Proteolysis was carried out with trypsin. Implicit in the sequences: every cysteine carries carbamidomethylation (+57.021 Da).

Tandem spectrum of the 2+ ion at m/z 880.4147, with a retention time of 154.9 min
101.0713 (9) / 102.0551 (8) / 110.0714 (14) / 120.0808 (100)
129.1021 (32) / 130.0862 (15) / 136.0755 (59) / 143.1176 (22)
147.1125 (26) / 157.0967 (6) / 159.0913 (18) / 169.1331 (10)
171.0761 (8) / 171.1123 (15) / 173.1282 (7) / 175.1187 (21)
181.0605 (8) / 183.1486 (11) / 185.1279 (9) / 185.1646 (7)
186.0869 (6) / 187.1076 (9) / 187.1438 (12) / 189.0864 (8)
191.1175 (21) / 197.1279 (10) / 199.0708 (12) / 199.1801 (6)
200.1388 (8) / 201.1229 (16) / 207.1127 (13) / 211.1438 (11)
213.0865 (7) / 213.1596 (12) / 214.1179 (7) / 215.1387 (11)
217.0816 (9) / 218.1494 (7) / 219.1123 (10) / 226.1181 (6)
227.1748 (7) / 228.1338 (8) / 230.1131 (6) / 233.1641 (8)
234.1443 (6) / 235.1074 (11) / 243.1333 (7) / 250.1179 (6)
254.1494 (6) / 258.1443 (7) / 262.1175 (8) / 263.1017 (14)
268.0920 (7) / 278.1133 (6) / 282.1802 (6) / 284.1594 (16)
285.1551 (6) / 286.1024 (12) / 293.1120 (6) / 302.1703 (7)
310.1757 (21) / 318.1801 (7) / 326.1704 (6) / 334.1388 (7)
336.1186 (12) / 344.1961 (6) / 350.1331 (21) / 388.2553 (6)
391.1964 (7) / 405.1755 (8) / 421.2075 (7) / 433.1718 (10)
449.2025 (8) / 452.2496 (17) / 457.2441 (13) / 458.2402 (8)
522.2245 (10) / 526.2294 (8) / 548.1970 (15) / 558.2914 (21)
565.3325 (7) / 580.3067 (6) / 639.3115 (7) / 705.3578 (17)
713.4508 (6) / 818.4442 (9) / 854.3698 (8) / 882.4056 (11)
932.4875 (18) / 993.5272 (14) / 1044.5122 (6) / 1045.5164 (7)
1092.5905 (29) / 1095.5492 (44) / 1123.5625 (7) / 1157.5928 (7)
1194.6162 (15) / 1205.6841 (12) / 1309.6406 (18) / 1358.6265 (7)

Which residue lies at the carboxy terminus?
K = lysine.

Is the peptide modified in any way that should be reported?
No, there is none to report.

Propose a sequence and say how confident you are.
  ESSFDVYNLFTFYK, probability 0.99

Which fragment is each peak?
a1 = 102.0551; imm F = 120.0808; y1-H2O = 129.1021; y1-NH3 = 130.0862; imm Y = 136.0755; y1 = 147.1125; a2 = 189.0864; b2-H2O = 199.0708; b2 = 217.0816; b3-H2O = 286.1024; y2 = 310.1757; int. SFD = 350.1331; int. YNL = 391.1964; b4-H2O = 433.1718; int. SFDV = 449.2025; y3 = 457.2441; b5-H2O = 548.1970; y4 = 558.2914; y5 = 705.3578; y6 = 818.4442; y7 = 932.4875; y8 = 1095.5492; y9 = 1194.6162; y10 = 1309.6406

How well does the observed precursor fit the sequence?
Against the calculated m/z of 880.4143, the error is +0.4 ppm.

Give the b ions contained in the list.
b2.

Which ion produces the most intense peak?
m/z 120.0808 is identified as imm F, representing the immonium ion of phenylalanine.